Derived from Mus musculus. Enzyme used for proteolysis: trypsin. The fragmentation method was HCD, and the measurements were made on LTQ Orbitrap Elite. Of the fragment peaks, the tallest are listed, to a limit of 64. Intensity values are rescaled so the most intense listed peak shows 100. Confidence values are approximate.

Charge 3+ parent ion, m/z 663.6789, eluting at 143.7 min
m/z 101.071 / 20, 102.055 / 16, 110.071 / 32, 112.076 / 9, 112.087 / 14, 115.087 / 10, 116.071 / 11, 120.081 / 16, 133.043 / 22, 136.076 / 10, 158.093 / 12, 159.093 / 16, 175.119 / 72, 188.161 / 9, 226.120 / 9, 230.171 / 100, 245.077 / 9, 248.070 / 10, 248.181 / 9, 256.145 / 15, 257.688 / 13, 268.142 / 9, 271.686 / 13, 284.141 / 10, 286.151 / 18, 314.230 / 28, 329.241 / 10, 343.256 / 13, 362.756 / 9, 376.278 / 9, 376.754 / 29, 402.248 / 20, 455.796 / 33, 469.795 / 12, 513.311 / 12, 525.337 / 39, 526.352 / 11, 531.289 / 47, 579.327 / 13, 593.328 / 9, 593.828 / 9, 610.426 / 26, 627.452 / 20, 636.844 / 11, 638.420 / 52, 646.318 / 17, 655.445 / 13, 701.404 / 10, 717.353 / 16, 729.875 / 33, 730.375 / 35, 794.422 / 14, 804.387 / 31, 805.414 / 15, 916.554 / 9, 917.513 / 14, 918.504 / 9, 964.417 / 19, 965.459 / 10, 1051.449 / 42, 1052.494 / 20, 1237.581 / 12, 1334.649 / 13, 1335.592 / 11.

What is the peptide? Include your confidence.
[TMT6plex]-VRGLPWSC[Carbamidomethyl]SADEVQR (0.99)

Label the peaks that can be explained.
101.071: Imm-Q, 102.055: Imm-E, 112.087: Imm-R-NH3, 133.043: Imm-C(cam), 158.093: y1-NH3, 159.093: Imm-W, 175.119: y1, 230.171: cleaved tag, 245.077: int DE, 248.070: int SC[Carbamidomethyl], 256.145: int PW-CO, 271.686: b3 2+, 284.141: int PW, 286.151: y2-NH3, 329.241: b1, 376.754: b5 2+, 402.248: y3, 469.795: b6 2+, 513.311: b7 2+, 525.337: b3-NH3, 531.289: y4, 593.328: b8 2+, 593.828: b8 2+ isotope, 627.452: a4, 636.844: b9 2+, 638.420: b4-NH3, 646.318: y5, 655.445: b4, 717.353: y6, 729.875: b11 2+, 730.375: b11 2+ isotope, 804.387: y7, 964.417: y8, 1051.449: y9

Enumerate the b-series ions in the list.
b1, b3, b4, b5, b6, b7, b8, b9 and b11.